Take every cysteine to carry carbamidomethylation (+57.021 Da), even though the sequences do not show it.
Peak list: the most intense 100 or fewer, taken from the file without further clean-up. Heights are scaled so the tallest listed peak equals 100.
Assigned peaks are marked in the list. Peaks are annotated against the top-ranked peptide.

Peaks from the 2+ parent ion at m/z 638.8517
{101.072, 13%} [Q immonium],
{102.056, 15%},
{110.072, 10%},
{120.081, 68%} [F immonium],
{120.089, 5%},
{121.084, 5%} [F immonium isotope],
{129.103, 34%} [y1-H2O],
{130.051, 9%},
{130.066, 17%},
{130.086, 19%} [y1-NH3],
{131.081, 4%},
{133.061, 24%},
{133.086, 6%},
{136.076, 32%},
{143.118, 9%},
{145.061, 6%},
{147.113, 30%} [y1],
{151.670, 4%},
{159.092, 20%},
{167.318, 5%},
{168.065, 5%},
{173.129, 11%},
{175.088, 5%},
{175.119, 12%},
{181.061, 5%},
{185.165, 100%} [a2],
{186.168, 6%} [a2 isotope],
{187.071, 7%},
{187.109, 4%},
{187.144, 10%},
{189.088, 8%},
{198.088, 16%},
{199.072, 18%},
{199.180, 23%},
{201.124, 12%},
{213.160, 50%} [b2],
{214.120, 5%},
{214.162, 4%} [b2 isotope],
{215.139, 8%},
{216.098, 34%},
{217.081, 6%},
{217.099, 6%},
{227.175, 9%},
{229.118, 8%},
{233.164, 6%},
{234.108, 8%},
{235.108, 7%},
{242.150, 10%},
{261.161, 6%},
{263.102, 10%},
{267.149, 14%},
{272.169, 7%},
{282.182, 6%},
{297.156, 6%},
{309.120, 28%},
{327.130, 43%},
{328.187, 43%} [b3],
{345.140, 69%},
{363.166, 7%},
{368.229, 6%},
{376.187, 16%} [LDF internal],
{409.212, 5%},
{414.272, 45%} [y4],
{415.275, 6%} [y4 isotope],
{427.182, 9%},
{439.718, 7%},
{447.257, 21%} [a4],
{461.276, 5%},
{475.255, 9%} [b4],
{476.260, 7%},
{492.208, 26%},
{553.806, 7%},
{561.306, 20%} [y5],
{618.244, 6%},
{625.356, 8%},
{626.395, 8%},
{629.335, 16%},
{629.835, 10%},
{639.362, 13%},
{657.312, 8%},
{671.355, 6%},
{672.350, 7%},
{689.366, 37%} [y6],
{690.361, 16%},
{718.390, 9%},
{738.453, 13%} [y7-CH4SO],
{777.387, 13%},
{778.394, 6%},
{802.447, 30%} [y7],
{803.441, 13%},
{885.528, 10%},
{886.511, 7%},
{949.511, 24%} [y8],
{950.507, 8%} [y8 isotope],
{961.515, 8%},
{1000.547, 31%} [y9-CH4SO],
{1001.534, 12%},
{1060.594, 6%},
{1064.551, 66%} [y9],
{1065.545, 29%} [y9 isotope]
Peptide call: VLDFLQM(ox)PAVK (confidence 0.99)
Calculated monoisotopic mass: 1275.6897 Da | Error: -0.7 ppm | Backbone bonds with an ion: 7 of 10 | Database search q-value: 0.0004 | Protein's organism: Saccharomyces cerevisiae

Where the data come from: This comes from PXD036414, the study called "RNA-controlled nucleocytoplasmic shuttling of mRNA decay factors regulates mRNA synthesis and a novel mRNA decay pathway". The sample was taken from Saccharomyces cerevisiae. The proteins underwent trypsin digestion. Spectra were recorded on Q Exactive using HCD fragmentation.